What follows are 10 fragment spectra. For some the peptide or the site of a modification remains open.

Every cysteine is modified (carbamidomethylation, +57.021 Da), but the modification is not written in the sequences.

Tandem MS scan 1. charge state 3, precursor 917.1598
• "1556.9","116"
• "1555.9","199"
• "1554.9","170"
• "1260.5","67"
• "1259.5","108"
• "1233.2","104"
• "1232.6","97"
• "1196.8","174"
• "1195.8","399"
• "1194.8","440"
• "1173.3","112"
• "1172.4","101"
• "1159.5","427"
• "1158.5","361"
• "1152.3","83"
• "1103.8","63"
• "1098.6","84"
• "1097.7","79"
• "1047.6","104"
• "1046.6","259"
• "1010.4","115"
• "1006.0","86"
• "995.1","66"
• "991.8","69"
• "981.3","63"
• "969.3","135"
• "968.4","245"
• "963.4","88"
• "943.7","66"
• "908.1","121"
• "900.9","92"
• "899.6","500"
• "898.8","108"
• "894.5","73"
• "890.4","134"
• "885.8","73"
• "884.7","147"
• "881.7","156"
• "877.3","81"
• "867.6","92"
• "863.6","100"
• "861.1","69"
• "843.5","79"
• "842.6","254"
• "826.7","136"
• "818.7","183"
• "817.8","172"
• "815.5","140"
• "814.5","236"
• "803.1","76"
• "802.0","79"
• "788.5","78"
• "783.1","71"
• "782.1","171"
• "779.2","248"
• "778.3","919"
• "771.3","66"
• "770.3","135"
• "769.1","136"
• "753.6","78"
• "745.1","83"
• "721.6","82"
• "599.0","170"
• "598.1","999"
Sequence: ERPPPVGPAPDLSQLPPWPPQFLGR selected as M+1
Estimated confidence: 80%
Also possible: -
Fragment annotation: y10++ at 598.1, b15++ at 778.3, y10+ at 1194.8, y10+ isotope at 1195.8, b18++ at 968.4, y7+ at 814.5, b15+ isotope at 1555.9, y14++ at 818.7, b15+ at 1554.9, y7+ isotope at 815.5, b16++ at 826.7, b15-H2O++ at 769.1, b23++ at 1259.5, y23++ at 1232.6, b14++ at 721.6, y9+ at 1097.7

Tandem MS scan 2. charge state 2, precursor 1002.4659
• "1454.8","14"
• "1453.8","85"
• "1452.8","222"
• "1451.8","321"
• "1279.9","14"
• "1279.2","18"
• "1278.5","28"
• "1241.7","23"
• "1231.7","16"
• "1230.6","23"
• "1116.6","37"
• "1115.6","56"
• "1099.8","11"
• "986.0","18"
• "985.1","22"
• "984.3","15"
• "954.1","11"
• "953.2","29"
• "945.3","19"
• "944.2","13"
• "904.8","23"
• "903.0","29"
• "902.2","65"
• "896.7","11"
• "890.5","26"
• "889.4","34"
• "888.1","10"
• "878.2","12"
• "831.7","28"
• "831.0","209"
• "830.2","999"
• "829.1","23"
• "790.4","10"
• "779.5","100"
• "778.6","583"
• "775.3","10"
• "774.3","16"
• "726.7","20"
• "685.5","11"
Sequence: VPGIEYDN[+0.9840]GLNNNYHQR
Estimated confidence: 70%
Also possible: -
Fragment annotation: y9+ at 1115.6, y9+ isotope at 1116.6, b8+ at 889.4, y16++ at 953.2, y10+ at 1230.6, y10+ isotope at 1231.7

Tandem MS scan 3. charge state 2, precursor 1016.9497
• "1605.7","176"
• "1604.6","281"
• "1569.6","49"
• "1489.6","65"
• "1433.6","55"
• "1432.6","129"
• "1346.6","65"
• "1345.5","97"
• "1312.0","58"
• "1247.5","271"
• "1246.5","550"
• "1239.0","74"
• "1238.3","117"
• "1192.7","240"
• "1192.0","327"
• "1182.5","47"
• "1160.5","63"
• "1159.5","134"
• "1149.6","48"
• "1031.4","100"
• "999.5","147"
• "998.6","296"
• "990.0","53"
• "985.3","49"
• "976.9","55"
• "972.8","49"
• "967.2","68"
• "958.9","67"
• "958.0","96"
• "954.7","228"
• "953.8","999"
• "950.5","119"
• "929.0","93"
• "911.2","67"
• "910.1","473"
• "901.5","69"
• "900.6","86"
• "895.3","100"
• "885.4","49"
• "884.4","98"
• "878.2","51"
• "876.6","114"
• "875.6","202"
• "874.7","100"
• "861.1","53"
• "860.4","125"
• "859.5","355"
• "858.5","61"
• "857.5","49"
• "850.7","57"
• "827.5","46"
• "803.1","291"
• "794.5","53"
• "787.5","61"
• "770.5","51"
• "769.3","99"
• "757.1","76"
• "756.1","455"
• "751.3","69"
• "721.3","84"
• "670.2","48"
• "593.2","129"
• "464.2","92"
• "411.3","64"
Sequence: DVTLN[+0.9840]GSVSQM[+15.9949]YQEMASR
Estimated confidence: 98%
Also possible: -
Fragment annotation: y10+ at 1246.5, y16++ at 910.1, y15++ at 859.5, y14++ at 803.1, y14+ at 1604.6, y10+ isotope at 1247.5, y14+ isotope at 1605.7, y9+ at 1159.5, y5+ at 593.2, y12+ at 1432.6, y17-H2O++ at 950.5, y8+ at 1031.4, b8-H2O+ at 769.3, y7+ at 884.4, y11+ at 1345.5, y4+ at 464.2, y6+ at 721.3, y11+ isotope at 1346.6, y13+ at 1489.6, b4-H2O+ at 411.3, y9+ isotope at 1160.5, b8+ at 787.5, y12+ isotope at 1433.6, b9-NH3+ at 857.5, y7+ isotope at 885.4, b14+ at 1569.6, b11+ at 1149.6, b7-H2O+ at 670.2

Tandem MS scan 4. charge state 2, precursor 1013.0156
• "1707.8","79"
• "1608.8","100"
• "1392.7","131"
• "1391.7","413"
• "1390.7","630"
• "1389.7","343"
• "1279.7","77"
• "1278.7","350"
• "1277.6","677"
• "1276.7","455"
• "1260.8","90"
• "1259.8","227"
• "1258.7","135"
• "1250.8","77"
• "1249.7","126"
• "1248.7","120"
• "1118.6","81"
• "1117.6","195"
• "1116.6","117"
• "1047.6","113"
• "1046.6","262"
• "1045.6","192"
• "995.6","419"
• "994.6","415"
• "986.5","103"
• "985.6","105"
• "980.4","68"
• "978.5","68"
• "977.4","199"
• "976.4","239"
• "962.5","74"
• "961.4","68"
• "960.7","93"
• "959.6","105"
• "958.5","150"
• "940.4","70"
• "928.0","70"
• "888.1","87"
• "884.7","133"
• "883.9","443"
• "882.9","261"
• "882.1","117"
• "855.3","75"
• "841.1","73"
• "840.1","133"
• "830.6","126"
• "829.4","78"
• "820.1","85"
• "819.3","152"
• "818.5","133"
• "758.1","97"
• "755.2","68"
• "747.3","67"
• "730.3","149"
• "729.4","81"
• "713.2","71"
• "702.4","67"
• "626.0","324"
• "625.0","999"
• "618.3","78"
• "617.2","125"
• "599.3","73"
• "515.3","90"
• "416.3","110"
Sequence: TFDNGVICASEQSVVVVAK selected as M+2
Estimated confidence: 98%
Also possible: -
Fragment annotation: y12+ at 1276.7, y13+ at 1389.7, y10+ at 1045.6, y9+ at 958.5, b7-NH3+ at 730.3, y12-H2O+ at 1258.7, y16++ at 830.6, b6-NH3+ at 617.2, y11+ at 1116.6, y4+ at 416.3, y9+ isotope at 959.6, y5+ at 515.3, y17++ at 888.1, b7-H2O+ at 729.4, y8+ at 829.4, y9-H2O+ at 940.4, b9-NH3+ at 961.4, b7+ at 747.3

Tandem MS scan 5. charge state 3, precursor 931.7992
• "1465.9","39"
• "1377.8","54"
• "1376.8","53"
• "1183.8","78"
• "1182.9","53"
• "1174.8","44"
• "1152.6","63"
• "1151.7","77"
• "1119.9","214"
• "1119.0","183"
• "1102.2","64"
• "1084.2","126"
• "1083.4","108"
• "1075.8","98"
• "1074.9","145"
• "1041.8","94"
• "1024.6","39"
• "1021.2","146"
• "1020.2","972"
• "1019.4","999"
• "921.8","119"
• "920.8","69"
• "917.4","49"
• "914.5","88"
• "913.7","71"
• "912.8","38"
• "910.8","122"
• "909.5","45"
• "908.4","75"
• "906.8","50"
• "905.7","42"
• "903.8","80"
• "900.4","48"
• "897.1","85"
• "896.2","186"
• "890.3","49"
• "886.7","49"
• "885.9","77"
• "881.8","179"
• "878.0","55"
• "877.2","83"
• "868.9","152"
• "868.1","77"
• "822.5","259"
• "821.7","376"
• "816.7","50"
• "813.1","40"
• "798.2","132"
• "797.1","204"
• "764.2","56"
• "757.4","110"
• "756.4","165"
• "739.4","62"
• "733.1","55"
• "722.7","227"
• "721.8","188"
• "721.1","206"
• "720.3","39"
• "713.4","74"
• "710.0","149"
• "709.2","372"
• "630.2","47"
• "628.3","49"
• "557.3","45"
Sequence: LEDAQAQPVAQPQPPQQQAHQQQAR selected as M+1
Estimated confidence: 50%
Also possible: LEDAQAQPVAQPQPPQ[+0.9840]QQAHQQQAR 10%; LEDAQAQPVAQPQPPQQ[+0.9840]QAHQQQAR 5%; LEDAQAQPVAQPQ[+0.9840]PPQQQAHQQQAR 5%
Fragment annotation, taking the likeliest candidate: y18++ at 1019.4, y14++ at 821.7, y12++ at 709.2, y19+++ at 722.7, y20++ at 1119.0, b7+ at 756.4, y19++ at 1083.4, b11+ at 1151.7, b11+ isotope at 1152.6, b7-NH3+ at 739.4, b13+ isotope at 1377.8, b13+ at 1376.8, y21++ at 1182.9, b6+ at 628.3, y5+ at 630.2, b5+ at 557.3

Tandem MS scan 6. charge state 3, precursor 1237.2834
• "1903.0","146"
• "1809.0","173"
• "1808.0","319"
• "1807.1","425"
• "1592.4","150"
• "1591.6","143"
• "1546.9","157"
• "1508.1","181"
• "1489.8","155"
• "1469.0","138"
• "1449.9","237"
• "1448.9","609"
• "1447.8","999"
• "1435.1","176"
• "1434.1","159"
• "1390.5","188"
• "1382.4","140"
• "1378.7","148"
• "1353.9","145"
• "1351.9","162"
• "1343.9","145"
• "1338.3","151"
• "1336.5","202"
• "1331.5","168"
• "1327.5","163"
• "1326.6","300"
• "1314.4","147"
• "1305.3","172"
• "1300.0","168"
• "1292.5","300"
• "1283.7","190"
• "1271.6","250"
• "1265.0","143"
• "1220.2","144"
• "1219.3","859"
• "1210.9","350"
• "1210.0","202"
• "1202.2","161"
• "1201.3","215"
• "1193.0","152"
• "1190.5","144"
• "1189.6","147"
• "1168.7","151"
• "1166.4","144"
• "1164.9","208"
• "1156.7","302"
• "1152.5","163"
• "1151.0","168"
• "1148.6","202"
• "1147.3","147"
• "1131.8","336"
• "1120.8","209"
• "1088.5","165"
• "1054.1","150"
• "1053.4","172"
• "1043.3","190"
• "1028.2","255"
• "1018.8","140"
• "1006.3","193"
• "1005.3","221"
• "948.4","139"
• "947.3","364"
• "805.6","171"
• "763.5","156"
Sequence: unassigned

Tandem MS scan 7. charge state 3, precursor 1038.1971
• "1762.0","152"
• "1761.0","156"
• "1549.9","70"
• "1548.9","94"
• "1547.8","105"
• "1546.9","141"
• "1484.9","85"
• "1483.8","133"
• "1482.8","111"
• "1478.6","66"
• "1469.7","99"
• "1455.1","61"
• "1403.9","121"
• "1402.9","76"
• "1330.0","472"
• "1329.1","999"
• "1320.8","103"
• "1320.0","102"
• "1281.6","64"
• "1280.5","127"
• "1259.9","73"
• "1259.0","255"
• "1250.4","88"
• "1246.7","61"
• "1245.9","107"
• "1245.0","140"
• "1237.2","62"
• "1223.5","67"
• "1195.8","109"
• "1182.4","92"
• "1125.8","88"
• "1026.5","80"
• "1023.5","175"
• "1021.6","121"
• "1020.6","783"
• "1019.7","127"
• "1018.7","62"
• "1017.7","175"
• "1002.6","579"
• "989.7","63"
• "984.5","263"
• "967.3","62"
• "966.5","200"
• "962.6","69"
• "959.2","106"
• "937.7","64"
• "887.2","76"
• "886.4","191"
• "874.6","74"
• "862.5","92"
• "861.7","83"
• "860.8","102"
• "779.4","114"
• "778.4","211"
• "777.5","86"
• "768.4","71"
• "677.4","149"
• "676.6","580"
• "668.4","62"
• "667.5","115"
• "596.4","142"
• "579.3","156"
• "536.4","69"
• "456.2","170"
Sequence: GANGRPPVIGDSWGALPDRYTYTAPPGLGR selected as M+1
Estimated confidence: 85%
Also possible: -
Fragment annotation: y25++ at 1329.1, y12++ at 676.6, b24++ at 1259.0, y25+++ at 886.4, b11-NH3+ at 1017.7, b5+ at 456.2, y6-NH3+ at 579.3, b18+ at 1761.0, b18+ isotope at 1762.0, y6+ at 596.4, y24++ at 1280.5, y7+ at 667.5, y11+ at 1195.8, b19++ at 959.2, b29++ at 1469.7, y22++ at 1182.4, b9+ at 862.5, y21++ at 1125.8, y16++ at 874.6, y8+ at 768.4, b6-NH3+ at 536.4, b11-NH3+ isotope at 1018.7, y7+ isotope at 668.4

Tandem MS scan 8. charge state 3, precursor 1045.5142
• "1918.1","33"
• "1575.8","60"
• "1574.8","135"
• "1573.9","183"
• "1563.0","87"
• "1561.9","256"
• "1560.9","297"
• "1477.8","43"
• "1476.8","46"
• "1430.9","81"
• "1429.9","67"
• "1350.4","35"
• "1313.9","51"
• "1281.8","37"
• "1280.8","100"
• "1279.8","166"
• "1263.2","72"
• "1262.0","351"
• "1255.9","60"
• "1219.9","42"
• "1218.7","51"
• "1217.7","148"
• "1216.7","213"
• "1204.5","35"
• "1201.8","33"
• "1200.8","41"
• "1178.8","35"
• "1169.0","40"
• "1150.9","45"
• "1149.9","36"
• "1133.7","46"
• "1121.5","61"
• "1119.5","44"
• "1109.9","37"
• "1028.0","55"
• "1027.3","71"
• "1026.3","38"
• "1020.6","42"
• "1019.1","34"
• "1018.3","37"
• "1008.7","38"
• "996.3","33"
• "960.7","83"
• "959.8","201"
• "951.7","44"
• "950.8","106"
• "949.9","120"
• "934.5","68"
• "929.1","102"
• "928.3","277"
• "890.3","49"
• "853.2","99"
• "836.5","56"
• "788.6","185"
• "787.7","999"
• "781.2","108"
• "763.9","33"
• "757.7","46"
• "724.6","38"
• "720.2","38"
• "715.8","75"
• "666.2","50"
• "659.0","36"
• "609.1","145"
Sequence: IRPNPFALGSNYVMPPYPPWPDYDAGAK selected as M+1
Estimated confidence: 85%
Also possible: -
Fragment annotation: y14++ at 787.7, b14+ at 1560.9, b14+ isotope at 1561.9, y11+ at 1216.7, b17++ at 959.8, y14+ at 1573.9, y11+ isotope at 1217.7, y11++ at 609.1, y14+ isotope at 1574.8, b14++ at 781.2, y15++ at 853.2, b13+ at 1429.9, b22++ at 1255.9, y8+ at 836.5, b12++ at 666.2, y13+ at 1476.8, y10+ at 1119.5, y13+ isotope at 1477.8, b17+ at 1918.1

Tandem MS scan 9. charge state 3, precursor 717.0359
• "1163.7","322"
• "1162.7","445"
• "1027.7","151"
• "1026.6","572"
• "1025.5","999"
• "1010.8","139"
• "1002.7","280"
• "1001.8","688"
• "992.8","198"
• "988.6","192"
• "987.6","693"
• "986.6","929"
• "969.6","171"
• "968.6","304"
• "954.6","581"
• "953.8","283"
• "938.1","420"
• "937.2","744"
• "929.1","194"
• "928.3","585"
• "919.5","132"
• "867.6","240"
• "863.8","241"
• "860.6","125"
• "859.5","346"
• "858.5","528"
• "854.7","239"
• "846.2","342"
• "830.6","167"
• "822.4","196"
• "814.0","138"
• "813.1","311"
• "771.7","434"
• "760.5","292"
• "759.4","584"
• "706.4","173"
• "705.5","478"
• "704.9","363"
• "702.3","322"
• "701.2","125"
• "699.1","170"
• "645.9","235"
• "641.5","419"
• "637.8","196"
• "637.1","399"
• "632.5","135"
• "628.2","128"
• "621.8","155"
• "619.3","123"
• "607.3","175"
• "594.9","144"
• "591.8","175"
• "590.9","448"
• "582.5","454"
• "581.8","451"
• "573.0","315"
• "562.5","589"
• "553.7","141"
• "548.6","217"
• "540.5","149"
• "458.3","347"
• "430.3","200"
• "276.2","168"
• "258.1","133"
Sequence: RGMIPFGVQHGTFLTTEEK selected as M+1
Estimated confidence: 99%
Also possible: -
Fragment annotation: y9+ at 1025.5, b9+ at 986.6, b17++ at 937.2, b9+ isotope at 987.6, b18++ at 1001.8, b10++ at 562.5, b7+ at 759.4, y9+ isotope at 1026.6, b8+ at 858.5, y10++ at 581.8, b11++ at 590.9, y10+ at 1162.7, b14++ at 771.7, b12++ at 641.5, b4+ at 458.3, b8+ isotope at 859.5, y15++ at 846.2, y10+ isotope at 1163.7, b6+ at 702.3, y8+ at 968.6, b7+ isotope at 760.5, y7+ at 867.6, y11++ or y17+++ at 645.9, b15+++ at 548.6, y5+ at 607.3, y8+ isotope at 969.6, y2+ at 276.2, a8+ at 830.6, b12-H2O++ at 632.5, y2-H2O+ at 258.1

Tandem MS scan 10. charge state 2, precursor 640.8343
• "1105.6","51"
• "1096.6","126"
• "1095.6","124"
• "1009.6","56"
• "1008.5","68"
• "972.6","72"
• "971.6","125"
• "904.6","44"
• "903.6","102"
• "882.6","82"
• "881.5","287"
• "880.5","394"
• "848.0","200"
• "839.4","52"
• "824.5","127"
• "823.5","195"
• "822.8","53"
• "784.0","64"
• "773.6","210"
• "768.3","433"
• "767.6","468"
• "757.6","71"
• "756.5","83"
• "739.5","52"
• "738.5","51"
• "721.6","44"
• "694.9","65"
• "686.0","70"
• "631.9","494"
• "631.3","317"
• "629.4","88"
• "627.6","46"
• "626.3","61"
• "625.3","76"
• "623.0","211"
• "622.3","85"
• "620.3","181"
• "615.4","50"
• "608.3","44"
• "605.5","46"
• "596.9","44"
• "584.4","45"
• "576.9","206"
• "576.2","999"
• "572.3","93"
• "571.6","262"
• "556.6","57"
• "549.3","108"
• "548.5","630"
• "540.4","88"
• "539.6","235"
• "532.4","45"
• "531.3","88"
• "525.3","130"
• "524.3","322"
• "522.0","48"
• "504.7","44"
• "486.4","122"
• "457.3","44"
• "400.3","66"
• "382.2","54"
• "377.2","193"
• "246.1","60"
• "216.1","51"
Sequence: LASQGWLFMAR selected as M+1
Estimated confidence: 99%
Also possible: -
Fragment annotation: y9++ at 548.5, y7+ at 880.5, y4+ at 524.3, parent-H2O++ at 631.3, y7+ isotope at 881.5, y6+ at 823.5, y3+ at 377.2, y5-NH3+ at 620.3, y4+ isotope at 525.3, y6+ isotope at 824.5, y9+ at 1095.6, b8+ at 903.6, b7+ at 756.5, b6-H2O+ at 625.3, y8+ at 1008.5, b4+ at 400.3, y2+ at 246.1, y8+ isotope at 1009.6, b4-H2O+ at 382.2, b7-NH3+ at 739.5, b7-H2O+ at 738.5, b10+ at 1105.6, a6+ at 615.4, b8+ isotope at 904.6, y8++ at 504.7, b5+ at 457.3

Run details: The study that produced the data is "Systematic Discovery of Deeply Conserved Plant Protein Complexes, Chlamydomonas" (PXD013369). Sample organism: Chlamydomonas reinhardtii. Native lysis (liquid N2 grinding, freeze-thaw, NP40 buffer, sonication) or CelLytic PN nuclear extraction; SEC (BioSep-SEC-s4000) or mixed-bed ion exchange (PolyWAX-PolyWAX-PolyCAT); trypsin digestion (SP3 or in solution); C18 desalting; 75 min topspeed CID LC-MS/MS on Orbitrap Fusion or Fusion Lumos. Proteins were digested with trypsin. Fragment m/z values are accurate only to about 0.5.